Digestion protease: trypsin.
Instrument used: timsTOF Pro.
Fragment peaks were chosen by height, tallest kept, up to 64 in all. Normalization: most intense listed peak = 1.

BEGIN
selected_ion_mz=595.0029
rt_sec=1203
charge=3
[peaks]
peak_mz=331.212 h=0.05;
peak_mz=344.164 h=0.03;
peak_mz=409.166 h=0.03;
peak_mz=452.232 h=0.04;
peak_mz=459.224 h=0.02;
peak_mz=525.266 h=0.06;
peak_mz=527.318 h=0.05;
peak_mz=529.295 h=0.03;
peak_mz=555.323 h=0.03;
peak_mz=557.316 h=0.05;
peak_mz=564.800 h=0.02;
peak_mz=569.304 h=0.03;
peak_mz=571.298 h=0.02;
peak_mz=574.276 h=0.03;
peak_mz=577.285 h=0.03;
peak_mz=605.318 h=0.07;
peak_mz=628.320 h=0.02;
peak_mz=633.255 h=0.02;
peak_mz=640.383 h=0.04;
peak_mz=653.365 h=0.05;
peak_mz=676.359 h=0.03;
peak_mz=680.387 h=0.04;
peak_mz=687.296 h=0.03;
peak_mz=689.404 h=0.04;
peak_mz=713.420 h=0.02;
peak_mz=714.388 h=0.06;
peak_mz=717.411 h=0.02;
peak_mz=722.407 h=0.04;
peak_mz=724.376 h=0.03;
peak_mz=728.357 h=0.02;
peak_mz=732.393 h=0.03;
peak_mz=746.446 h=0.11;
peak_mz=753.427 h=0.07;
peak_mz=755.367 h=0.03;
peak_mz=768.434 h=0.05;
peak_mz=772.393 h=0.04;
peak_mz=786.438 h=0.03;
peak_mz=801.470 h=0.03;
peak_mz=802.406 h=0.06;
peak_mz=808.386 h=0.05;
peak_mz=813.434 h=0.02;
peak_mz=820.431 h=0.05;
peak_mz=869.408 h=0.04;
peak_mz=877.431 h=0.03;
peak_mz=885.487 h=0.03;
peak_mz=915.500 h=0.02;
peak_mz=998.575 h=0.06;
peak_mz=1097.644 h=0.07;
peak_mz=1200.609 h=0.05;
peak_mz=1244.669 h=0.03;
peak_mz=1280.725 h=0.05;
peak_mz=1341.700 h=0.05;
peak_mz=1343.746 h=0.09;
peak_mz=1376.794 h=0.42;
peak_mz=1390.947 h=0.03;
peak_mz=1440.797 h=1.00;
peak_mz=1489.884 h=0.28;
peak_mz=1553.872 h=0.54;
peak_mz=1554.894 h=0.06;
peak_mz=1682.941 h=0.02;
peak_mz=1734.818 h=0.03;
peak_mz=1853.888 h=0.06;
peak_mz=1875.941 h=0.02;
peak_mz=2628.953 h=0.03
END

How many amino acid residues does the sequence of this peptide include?
15 residues long.

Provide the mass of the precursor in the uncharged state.
Neutral mass: 1781.987 Da; formula: (m/z − 1.00728) × 3.

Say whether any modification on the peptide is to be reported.
Yes, oxidation on M6.

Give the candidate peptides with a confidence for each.
  TQLPVM(+15.99)VIITPQDRR (prob. 99%)

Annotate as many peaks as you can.
344.164,internal PVM(+15.99)
755.367,y(6)-17
768.434,y(13)-18(2+)
772.393,y(6)
885.487,y(7)
998.575,y(8)
1097.644,y(9)
1244.669,y(10)
1343.746,y(11)
1376.794,y(12)-64
1440.797,y(12)
1489.884,y(13)-64
1553.872,y(13)

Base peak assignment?
The signal at m/z 1440.797 corresponds to y(12), namely the last 12 residues (PVMVIITPQDRR), charge 1+.